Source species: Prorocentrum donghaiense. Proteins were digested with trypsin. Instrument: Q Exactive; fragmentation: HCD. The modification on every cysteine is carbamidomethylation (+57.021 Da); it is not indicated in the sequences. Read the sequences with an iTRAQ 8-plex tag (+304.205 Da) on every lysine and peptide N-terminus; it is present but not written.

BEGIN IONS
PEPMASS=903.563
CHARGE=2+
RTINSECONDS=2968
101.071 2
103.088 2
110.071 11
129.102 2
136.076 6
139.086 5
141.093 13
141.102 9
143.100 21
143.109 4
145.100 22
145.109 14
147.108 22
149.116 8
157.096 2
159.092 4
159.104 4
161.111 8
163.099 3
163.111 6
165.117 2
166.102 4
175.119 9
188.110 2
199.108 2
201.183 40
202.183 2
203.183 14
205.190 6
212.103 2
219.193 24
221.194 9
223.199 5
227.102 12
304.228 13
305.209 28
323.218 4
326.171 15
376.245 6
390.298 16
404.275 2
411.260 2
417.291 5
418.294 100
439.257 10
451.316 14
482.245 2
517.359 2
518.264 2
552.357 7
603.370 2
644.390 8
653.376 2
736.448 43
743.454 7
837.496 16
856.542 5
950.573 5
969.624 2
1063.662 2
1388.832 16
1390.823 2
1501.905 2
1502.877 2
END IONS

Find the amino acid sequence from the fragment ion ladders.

With a charge of 2+, the precursor at m/z 903.563 amounts to 1805.111 Da as a neutral molecule.

Here is the y series, read from the C-terminus and starting from water plus a proton (19.018):
y1 451.316: +432.298 = K(+304.21)
y2 552.357: +101.041 = T
y4 736.448: +184.091 = perhaps P + S (order unknown)
y5 837.496: +101.048 = T
y6 950.573: +113.077 = L/I
y7 1063.662: +113.089 = L/I
y(n) 1388.832: +325.170 = an unresolved gap
Beyond the last y ion, up to the whole peptide (MH+): 417.29 = L/I with the terminal +304.21

b ladder (N-terminus first), start = proton (1.007):
b1 418.294: +417.287 = L/I with the terminal +304.21
b3 644.390: +226.096 = perhaps E + P (order unknown)
b4 743.454: +99.064 = V
b5 856.542: +113.088 = L/I
b6 969.624: +113.082 = L/I

Together the steps give L[226.096 Da]VLLT[184.091 Da]TK, with each open stretch written as its mass. L is written for L/I.

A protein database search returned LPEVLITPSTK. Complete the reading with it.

PE weighs 226.095, for the gap of 226.096.
PS weighs 184.085, for the gap of 184.091.
The whole peptide comes to 1805.112 Da, against 1805.111 measured.

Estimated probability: 99%
Peak annotations: 305.209 -> intact tag; 326.171 -> int. PEV; 390.298 -> a1; 418.294 -> b1; 439.257 -> int. PEVL; 451.316 -> y1; 552.357 -> y2; 644.390 -> b3; 736.448 -> y4; 743.454 -> b4; 837.496 -> y5; 856.542 -> b5; 950.573 -> y6; 969.624 -> b6; 1063.662 -> y7; 1388.832 -> y10